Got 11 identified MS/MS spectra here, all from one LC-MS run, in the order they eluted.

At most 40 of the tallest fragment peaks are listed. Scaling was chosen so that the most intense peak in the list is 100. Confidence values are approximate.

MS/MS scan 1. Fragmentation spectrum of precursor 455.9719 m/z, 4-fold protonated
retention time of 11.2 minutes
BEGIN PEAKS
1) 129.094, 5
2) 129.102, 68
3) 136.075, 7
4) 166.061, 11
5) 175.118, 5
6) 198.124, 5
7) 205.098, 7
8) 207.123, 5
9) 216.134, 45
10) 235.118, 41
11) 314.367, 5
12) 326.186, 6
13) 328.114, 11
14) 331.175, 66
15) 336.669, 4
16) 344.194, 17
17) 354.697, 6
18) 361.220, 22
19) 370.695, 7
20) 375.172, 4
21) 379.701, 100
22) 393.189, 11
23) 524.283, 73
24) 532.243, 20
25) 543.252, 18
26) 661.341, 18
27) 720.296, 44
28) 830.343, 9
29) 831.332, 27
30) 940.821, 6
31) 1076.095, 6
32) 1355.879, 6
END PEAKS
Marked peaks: y1 +R 175.118, y3 +VS 361.220, y4 +Y 524.283, y5 +H 661.341, y5++ 331.175, y6++ +P 379.701, y9++ +PDD 543.252, b2 +SK 216.134, b3 +Q 344.194, b10++ 532.243, y6-H2O++ 370.695, b2-H2O 198.124, b3-H2O 326.186, internal HP-CO 207.123, internal HP 235.118, internal PDD 328.114, internal PSAH 393.189, immonium Y 136.075
Assignment: SKQPSAHPDDPHYVSR 99%
Formula: C78H117N25O26
Matched intensity: 70%
Residues the ladder does not order: S1-K2, P4-H7, P8-D10, V14-S15

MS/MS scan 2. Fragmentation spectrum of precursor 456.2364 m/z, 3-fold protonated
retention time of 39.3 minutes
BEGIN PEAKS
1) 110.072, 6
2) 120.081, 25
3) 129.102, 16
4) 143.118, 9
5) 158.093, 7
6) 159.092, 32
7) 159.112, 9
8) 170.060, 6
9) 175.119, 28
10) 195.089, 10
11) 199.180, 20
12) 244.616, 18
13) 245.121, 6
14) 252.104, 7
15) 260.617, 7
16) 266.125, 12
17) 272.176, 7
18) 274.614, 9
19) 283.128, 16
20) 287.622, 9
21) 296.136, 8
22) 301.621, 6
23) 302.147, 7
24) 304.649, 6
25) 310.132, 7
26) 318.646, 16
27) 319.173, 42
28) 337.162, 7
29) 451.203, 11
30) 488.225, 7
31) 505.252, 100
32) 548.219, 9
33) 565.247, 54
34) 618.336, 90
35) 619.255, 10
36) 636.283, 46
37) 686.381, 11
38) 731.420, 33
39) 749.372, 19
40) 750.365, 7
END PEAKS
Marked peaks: y1 +R 175.119, y3 +GS 319.173, y4 +W 505.252, y5 +L 618.336, y6 +L 731.420, b2 +GH 195.089, b3 +A 266.125, b4 +A 337.162, b5 +N 451.203, b6 +N 565.247, b6++ 283.128, b7 +A 636.283, b7++ 318.646, b8 +L 749.372, y1-NH3 158.093, y2-NH3 245.121, y3-NH3 302.147, y4-NH3 488.225, y4-NH3++ 244.616, b6-NH3 548.219, b6-NH3++ 274.614, b7-NH3 619.255, b7-NH3++ 310.132, immonium H 110.072, immonium W 159.092
Assignment: GHAANNALLWGSR 99%
Formula: C59H91N21O17
Matched intensity: 80%
Residues the ladder does not order: G1-H2, G11-S12

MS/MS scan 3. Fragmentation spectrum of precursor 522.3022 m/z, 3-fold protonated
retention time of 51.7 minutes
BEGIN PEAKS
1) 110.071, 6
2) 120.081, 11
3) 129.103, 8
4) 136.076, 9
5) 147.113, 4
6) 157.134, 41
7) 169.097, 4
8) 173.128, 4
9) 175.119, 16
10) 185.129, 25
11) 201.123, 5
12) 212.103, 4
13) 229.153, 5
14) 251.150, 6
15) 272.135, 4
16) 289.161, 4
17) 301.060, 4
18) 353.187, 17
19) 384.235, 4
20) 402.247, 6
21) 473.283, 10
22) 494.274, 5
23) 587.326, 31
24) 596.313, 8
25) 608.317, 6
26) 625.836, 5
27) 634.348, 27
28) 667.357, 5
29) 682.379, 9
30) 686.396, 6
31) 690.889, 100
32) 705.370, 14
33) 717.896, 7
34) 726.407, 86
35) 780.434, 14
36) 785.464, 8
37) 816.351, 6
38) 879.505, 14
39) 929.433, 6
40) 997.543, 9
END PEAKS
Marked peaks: y1 +R 175.119, y2 +N 289.161, y3 +L 402.247, y4 +A 473.283, y5 +N 587.326, y6 +V 686.396, y7 +V 785.464, y9 +PD 997.543, y11++ +NR 634.348, y12++ +L 690.889, y13++ +A 726.407, b2 +LA 185.129, b7 780.434, b8 +V 879.505, y2-NH3 272.135, y3-H2O 384.235, y11-NH3++ 625.836, y12-NH3++ 682.379, y13-NH3++ 717.896, a2 157.134
Assignment: LALNRPDVVNALNR 99%
Formula: C67H117N23O20
Matched intensity: 76%
Residues the ladder does not order: N4-R5, P6-D7

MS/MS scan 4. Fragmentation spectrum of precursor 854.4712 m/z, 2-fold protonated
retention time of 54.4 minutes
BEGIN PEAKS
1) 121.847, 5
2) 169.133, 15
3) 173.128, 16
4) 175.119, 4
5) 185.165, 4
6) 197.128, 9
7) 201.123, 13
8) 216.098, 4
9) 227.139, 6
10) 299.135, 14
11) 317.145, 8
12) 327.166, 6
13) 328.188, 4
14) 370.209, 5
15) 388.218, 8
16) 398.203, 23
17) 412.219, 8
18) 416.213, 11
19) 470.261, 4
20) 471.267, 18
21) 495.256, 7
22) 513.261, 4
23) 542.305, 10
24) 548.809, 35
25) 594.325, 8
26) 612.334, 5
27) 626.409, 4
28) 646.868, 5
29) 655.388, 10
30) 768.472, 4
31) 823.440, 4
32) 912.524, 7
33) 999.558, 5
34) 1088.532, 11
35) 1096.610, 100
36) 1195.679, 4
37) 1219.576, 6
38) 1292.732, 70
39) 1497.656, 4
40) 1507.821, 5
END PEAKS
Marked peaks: y1 +R 175.119, y5 471.267, y6 +A 542.305, y7 +L 655.388, y8 +I 768.472, y10 +GS 912.524, y11 +S 999.558, y12 +P 1096.610, y12++ 548.809, y13 +V 1195.679, y14 +P 1292.732, y14++ 646.868, y17 +SGA 1507.821, b2 +TV 201.123, b5 +SGA 416.213, b6 +P 513.261, b7 +V 612.334, b4-H2O 327.166, b5-H2O 398.203, b6-H2O 495.256, b7-H2O 594.325, a2 173.128, a5 388.218, internal PV-CO 169.133, internal PV 197.128, internal SGA 216.098
Assignment: TVSGAPVPSGSILAPAGAR 99%
Formula: C74H126N22O24
Matched intensity: 82%
Residues the ladder does not order: T1-V2, S3-A5, G10-S11, P15-A18
Probably mixed in: VIDYMGDDAAITQAAR (2+), giving b3 328.188, y11 1088.532, y12 1219.576, y14 1497.656

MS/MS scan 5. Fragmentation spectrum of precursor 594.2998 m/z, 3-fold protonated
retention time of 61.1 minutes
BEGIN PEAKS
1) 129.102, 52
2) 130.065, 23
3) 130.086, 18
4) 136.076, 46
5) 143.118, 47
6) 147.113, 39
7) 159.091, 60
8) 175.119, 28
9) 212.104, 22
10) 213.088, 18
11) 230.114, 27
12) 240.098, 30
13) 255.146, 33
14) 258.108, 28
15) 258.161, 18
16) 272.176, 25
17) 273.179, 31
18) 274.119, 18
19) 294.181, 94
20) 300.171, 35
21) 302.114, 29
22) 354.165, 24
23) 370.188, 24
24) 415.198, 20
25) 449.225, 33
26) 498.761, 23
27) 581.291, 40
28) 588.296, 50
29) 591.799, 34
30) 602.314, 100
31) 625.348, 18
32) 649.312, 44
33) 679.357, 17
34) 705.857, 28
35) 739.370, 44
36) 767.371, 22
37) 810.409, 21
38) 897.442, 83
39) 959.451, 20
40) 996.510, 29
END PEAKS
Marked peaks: y1 +K 147.113, y6 602.314, y7 +H 739.370, y7++ 370.188, y8 +A 810.409, y9 +S 897.442, y9++ 449.225, y10 +V 996.510, y10++ 498.761, y11++ +W 591.799, y12++ +D 649.312, y13++ +L 705.857, b2 +QE 258.108, y1-H2O 129.102, y1-NH3 130.086, b2-H2O 240.098, b3-NH3 354.165, b5-H2O 581.291, b6-H2O 767.371, a2 230.114, prec-H2O+++ 588.296, internal PD 213.088, internal DW-CO 274.119, internal DW 302.114, internal LDW 415.198, immonium W 159.091
Assignment: QEILDWVSAHPDATAK 99%
Formula: C79H121N21O26
Matched intensity: 67%
Residues the ladder does not order: Q1-E2, P11-A15

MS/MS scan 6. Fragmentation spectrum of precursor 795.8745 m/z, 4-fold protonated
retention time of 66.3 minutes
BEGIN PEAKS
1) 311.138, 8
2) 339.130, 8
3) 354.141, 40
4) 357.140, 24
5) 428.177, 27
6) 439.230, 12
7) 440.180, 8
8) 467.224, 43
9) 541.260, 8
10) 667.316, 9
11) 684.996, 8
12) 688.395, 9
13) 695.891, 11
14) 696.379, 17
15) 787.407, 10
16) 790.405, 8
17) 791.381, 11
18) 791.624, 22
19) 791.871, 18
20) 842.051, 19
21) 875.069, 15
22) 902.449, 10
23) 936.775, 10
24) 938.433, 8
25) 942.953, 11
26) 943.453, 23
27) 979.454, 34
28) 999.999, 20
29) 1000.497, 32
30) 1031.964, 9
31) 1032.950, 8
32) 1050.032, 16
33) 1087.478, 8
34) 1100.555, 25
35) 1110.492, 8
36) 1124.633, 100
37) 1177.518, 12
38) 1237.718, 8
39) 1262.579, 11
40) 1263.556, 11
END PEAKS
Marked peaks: y5 667.316, y8 +PTN 979.454, y9 +M 1110.492, y18++ 1031.964, y20++ +YQ 1177.518, y22++ +GL 1262.579, y22+++ 842.051, y23+++ +V 875.069, y19-NH3++ 1087.478, b4-NH3 357.140, b5-NH3 428.177, b6-NH3 541.260, b8-H2O 696.379, b11-H2O 1100.555, prec-H2O++++ 791.381, prec-NH3++++ 791.624, prec-NH3++++ isotope 791.871
Assignment: QSSAALVGLYQDGKTEMGPHMPTNPEYMK 90%
Formula: C137H214N36O45S3
Matched intensity: 40%
Residues the ladder does not order: Q1-L6, G8-L9, Y10-Q11, D12-H20, P22-N24, P25-K29

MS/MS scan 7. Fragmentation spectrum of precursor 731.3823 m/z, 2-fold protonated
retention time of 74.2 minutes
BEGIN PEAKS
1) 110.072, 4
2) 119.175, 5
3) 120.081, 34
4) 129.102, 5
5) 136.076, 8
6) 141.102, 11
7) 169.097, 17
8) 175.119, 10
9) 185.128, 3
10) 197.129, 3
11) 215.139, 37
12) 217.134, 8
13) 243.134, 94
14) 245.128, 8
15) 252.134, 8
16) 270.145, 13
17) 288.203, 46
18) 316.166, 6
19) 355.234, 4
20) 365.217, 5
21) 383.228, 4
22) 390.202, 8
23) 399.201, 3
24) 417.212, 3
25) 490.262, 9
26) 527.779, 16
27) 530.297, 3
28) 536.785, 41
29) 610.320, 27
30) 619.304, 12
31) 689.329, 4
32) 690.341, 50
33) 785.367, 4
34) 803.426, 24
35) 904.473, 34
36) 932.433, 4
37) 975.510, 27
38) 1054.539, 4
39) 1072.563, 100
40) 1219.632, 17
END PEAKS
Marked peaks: y1 +R 175.119, y2 +L 288.203, y4 +SD 490.262, y5 +E 619.304, y6 +A 690.341, y7 +I 803.426, y8 +T 904.473, y9 +A 975.510, y10 +P 1072.563, y10++ 536.785, y11 +F 1219.632, y11++ 610.320, b2 +LE 243.134, b3 +F 390.202, y10-H2O++ 527.779, a2 215.139, internal PA-CO 141.102, internal PA 169.097, internal IA 185.128, internal FP-CO 217.134, internal FP 245.128, internal PAT-H2O 252.134, internal PAT 270.145, internal FPA 316.166, internal PATI 383.228, internal FPAT 417.212, immonium F 120.081
Assignment: LEFPATIAESDLR 99%
Formula: C65H104N16O22
Matched intensity: 92%
Residues the ladder does not order: L1-E2, S10-D11

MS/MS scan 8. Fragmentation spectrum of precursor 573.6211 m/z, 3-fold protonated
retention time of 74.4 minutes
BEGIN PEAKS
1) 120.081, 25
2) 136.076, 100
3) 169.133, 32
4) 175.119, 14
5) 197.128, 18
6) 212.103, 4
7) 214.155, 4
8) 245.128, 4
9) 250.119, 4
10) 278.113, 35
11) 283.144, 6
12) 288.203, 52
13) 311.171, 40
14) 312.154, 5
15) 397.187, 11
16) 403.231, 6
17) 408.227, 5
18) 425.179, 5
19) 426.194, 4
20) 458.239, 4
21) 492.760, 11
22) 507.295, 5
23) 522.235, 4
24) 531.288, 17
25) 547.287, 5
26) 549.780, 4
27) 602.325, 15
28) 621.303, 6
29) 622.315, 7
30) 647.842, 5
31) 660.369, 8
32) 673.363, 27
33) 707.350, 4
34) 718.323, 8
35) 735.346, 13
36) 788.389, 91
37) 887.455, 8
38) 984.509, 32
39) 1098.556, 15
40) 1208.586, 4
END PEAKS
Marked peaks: y1 +R 175.119, y2 +I 288.203, y3 +D 403.231, y4 +Q 531.288, y5 +A 602.325, y6 +A 673.363, y7 +D 788.389, y8 +V 887.455, y9 +P 984.509, y9++ 492.760, y10 +N 1098.556, y10++ 549.780, y12++ +PV 647.842, b3 +GGY 278.113, b4 +F 425.179, b5 +P 522.235, b6 +V 621.303, b7 +N 735.346, b7-NH3 718.323, a3 250.119, a4 397.187, a7 707.350, internal PV-CO 169.133, internal PV 197.128, internal NP 212.103, internal FP 245.128, internal PVN 311.171, internal PVD 312.154, internal PVNP 408.227, internal FPVN 458.239, internal PVNPV 507.295, internal PVNPVD 622.315, immonium F 120.081, immonium Y 136.076
Assignment: GGYFPVNPVDAAQDIR 99%
Formula: C77H115N21O24
Matched intensity: 95%
Residues the ladder does not order: G1-Y3

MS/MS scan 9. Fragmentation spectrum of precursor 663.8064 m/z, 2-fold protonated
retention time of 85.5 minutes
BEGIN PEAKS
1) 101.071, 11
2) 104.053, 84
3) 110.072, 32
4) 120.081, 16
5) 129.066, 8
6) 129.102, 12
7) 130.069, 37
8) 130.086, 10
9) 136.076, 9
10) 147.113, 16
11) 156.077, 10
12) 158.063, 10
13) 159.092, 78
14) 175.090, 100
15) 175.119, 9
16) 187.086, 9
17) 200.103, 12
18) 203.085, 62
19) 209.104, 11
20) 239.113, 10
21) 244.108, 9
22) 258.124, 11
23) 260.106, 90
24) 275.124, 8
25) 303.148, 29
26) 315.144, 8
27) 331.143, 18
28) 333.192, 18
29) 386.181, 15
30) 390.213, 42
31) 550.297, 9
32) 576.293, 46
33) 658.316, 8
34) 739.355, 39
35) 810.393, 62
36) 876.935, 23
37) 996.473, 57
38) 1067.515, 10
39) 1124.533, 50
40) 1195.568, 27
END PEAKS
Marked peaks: y1 +K 147.113, y2 +W 333.192, y3 +G 390.213, y4 +W 576.293, y5 +Y 739.355, y6 +A 810.393, y7 +W 996.473, y8 +A 1067.515, y9 +G 1124.533, y10 +A 1195.568, b2 +MA 203.085, b3 +G 260.106, b4 +A 331.143, y1-H2O 129.102, y1-NH3 130.086, a2 175.090, a4 303.148, internal AG-CO 101.071, internal AG 129.066, internal AGA 200.103, internal WG 244.108, internal AW 258.124, internal GAW 315.144, internal AGAW 386.181, immonium M 104.053, immonium Y 136.076, immonium W 159.092
Assignment: MAGAWAYWGWK 99%
Formula: C66H83N15O13S
Matched intensity: 83%
Residues the ladder does not order: none

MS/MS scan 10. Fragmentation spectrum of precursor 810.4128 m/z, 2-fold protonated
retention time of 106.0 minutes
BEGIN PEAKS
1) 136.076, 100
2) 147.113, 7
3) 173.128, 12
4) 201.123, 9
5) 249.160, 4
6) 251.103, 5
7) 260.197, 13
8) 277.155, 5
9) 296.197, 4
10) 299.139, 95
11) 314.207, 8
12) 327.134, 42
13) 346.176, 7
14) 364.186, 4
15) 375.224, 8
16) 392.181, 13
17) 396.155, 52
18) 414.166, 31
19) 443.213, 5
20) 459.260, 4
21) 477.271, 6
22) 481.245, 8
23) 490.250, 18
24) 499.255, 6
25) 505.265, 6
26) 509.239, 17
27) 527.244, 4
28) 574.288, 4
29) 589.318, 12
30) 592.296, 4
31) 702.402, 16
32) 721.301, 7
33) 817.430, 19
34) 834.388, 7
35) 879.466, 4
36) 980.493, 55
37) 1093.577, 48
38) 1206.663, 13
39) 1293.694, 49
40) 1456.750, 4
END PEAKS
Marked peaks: y1 +K 147.113, y2 +I 260.197, y3 +D 375.224, y4 +D 490.250, y5 +V 589.318, y6 +L 702.402, y7 +D 817.430, y8 +Y 980.493, y9 +I 1093.577, y10 +I 1206.663, y11 +S 1293.694, y12 +Y 1456.750, b2 +YY 327.134, b3 +S 414.166, b4 +I 527.244, b3-H2O 396.155, b4-H2O 509.239, a2 299.139, a4 499.255, internal SI-CO 173.128, internal SI 201.123, internal IY-CO 249.160, internal YS 251.103, internal IY 277.155, internal SII-H2O 296.197, internal SII 314.207, internal YSI-H2O 346.176, internal YSI 364.186, internal IYD 392.181, internal DLVD 443.213, internal YSII 477.271, internal IIYD 505.265, immonium Y 136.076
Assignment: YYSIIYDLVDDIK 99%
Formula: C77H114N14O24
Matched intensity: 95%
Residues the ladder does not order: none

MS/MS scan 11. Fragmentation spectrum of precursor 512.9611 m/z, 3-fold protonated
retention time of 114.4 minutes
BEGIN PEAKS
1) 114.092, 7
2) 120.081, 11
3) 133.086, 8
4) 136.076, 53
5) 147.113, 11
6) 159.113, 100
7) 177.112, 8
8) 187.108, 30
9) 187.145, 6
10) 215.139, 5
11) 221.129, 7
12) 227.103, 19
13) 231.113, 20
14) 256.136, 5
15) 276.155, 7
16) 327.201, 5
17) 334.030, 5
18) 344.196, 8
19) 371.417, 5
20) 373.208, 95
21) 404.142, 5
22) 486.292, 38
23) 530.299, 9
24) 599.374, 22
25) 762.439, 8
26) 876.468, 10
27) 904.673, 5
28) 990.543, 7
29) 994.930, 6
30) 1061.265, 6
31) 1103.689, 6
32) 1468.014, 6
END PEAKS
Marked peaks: y1 +K 147.113, y2 +E 276.155, y3 +P 373.208, y4 +L 486.292, y5 +I 599.374, y6 +Y 762.439, b2 +SV 187.108, b5-H2O 530.299, a2 159.113, internal TL-CO 187.145, internal TL 215.139, internal PE 227.103, immonium F 120.081, immonium Y 136.076
Assignment: SVFTLLNYILPEK 99%
Formula: C74H117N15O20
Matched intensity: 76%
Residues the ladder does not order: S1-V2, F3-N7

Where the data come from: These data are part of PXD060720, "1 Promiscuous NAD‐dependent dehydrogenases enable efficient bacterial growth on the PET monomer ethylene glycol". The sample was prepared from Paracoccus denitrificans SD1. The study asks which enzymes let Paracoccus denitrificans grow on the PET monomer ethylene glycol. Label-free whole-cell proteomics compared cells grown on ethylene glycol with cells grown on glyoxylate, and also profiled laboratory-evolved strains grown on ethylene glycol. Experimental condition: material: cells. Protease: trypsin. The mass spectrometer used was Orbitrap Exploris 480, with HCD as the fragmentation method.